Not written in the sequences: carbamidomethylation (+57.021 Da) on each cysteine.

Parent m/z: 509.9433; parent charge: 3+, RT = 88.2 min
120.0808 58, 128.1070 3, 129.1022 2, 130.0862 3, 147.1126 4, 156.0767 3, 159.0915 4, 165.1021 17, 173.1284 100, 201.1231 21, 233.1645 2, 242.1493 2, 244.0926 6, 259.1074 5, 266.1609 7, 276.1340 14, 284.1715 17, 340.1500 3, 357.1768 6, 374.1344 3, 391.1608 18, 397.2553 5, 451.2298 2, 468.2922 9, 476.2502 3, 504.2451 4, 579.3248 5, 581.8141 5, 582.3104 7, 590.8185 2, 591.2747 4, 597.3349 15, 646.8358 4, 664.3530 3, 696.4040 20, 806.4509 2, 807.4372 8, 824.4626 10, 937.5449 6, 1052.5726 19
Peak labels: y1 +K = 147.1126; y2 +H = 284.1715; y3 +L = 397.2553; y4 +A = 468.2922; y5 +E = 597.3349; y6 +V = 696.4040; y7 +Q = 824.4626; y8 +L = 937.5449; y9 +D = 1052.5726; y10^2+ +Q = 590.8185; y11^2+ +F = 664.3530; b2 +SL = 201.1231; b4 +FQ = 476.2502; b5 +D = 591.2747; y1-H2O = 129.1022; y1-NH3 = 130.0862; y2-H2O = 266.1609; y5-H2O = 579.3248; y7-H2O = 806.4509; y7-NH3 = 807.4372; y10-H2O^2+ = 581.8141; y10-NH3^2+ = 582.3104; a2 = 173.1284; int LQ = 242.1493; int QD = 244.0926; int FQ = 276.1340; int QDL = 357.1768; int FQD = 391.1608; int EALH = 451.2298; int LFQD = 504.2451; imm. F = 120.0808
Peptide call: SLFQDLQVEALHK
Confidence: very strong, 99%
Close rivals: none
Modified residues: none
Chemical formula: C69H110N18O21
Theoretical neutral mass: 1526.8093 Da
Mass error: -0.8 ppm
Bond coverage: 11 of 12
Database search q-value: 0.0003
Measured neutral mass: 1526.808 Da
Specificity: one end was not made by the enzyme
Residues the ladder does not order: S1-L2

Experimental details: For digestion, trypsin was used. Recorded with HCD fragmentation (instrument: Orbitrap Exploris 480).